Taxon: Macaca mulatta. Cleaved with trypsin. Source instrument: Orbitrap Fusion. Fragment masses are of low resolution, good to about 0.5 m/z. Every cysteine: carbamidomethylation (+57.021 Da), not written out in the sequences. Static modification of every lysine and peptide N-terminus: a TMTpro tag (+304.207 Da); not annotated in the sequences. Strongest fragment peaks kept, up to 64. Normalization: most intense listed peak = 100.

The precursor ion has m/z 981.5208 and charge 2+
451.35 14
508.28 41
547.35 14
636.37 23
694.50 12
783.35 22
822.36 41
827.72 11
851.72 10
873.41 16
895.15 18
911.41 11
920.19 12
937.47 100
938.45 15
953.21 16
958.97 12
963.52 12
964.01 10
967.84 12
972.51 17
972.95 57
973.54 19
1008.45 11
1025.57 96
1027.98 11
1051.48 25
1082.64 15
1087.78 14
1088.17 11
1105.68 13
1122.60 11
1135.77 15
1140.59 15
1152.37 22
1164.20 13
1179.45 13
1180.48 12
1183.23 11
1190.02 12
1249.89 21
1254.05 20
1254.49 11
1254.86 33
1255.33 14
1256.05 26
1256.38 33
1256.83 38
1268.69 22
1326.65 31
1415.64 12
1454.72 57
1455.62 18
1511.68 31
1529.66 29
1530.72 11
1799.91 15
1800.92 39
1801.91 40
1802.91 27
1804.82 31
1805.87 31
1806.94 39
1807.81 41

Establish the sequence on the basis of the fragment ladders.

The 2+ precursor ion, m/z 981.5208, has neutral mass 1961.027 Da.

y ladder, read from the C-terminal end, beginning with water plus a proton (19.018):
y1 451.35: +432.33 = K(+304.21)
y2 508.28: +56.93 = G
y3 636.37: +128.09 = Q
y4 783.35: +146.98 = F
y5 911.41: +128.06 = Q
y6 1025.57: +114.16 = N
y7 1140.59: +115.02 = D
y8 1268.69: +128.10 = Q
y9 1415.64: +146.95 = F
y10 1529.66: +114.02 = N
From the last y ion to the intact peptide (MH+): 432.37 = Q with the terminal +304.21

The b series is read from the N-terminus and starts from a proton (1.007):
b2 547.35: +546.34 = a gap that fits E + L/I, or N + Q, after taking off the terminal +304.21 (order open)
b3 694.50: +147.15 = F
b4 822.36: +127.86 = Q
b5 937.47: +115.11 = D
b6 1051.48: +114.01 = N
b7 1179.45: +127.97 = Q
b8 1326.65: +147.20 = F
b9 1454.72: +128.07 = Q
b10 1511.68: +56.96 = G
MH+ - H2O - last b ion: 432.34 = K(+304.21)

Peptide matched to the spectrum: QNFQDNQFQGK, computed mass 1961.025 Da.

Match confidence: 99%
Ion assignments:
451.35,y1
508.28,y2
636.37,y3
783.35,y4
911.41,y5
1025.57,y6
1140.59,y7
1268.69,y8
1415.64,y9
1529.66,y10
547.35,b2
694.50,b3
822.36,b4
937.47,b5
1051.48,b6
1179.45,b7
1326.65,b8
1454.72,b9
1511.68,b10
1122.60,y7-H2O
972.95,parent-H2O 2+
938.45,b5 iso1
1180.48,b7 iso1
1455.62,b9 iso1
1530.72,y10 iso1